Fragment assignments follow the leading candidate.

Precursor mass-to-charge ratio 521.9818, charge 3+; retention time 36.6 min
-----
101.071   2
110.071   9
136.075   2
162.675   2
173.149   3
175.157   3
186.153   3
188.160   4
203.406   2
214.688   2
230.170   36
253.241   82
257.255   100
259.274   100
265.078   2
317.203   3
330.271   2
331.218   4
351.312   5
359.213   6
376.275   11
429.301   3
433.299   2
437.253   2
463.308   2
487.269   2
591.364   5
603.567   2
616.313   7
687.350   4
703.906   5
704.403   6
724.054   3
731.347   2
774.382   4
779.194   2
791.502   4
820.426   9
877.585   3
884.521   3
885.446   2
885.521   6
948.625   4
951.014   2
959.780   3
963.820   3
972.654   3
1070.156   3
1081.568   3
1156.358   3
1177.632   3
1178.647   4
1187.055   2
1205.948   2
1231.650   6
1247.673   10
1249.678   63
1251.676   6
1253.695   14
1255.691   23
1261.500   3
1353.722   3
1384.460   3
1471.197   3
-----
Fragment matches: y1 +K[TMT6plex] 376.275, y4 +SGK[TMT6plex] 877.585, y5 +A 948.625, b1 +[TMT6plex]-E 359.213, b2 +Q 487.269, b3 +E 616.313, b4 +A 687.350, b5 +S 774.382, a1 331.218, imm. Q 101.071, cleaved tag 230.170
Match: [TMT6plex]-EQEASGK[TMT6plex]K[TMT6plex]
Certainty: 90%
Modified residues: a TMT 6/10/11-plex tag on the N-terminus, a TMT 6/10/11-plex tag on K7 and a TMT 6/10/11-plex tag on K8
Chemical formula: C59[13C]12H121N14[15N]3O21
Theoretical neutral mass: 1562.9237 Da
Precursor error: -0.1 ppm
Backbone bonds with an ion: 6 of 7
From protein: B3/B4 tRNA-binding domain-containing protein (MGAL_10B056785, A0A8B6ELQ2)
Species: Mytilus galloprovincialis
Order not shown by the fragments: G6-K7

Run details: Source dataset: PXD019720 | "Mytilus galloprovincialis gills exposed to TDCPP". The specimen is from Mytilus galloprovincialis. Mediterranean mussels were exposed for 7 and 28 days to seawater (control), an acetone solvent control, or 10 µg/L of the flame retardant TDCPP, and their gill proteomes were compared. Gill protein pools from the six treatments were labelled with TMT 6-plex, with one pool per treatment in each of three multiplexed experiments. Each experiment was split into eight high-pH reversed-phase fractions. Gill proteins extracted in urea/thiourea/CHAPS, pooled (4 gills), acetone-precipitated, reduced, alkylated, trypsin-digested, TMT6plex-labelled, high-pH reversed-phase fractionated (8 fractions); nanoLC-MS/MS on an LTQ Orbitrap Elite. Experimental condition: run type: fraction series; material: gills; mixed conditions: control, solvent control (acetone) and TDCPP 10 µg/L at 7 and 28 days; extract: high pH reversed-phase peptide fraction; fraction: fraction 4. Proteolytic enzyme: trypsin. The data come from LTQ Orbitrap Elite.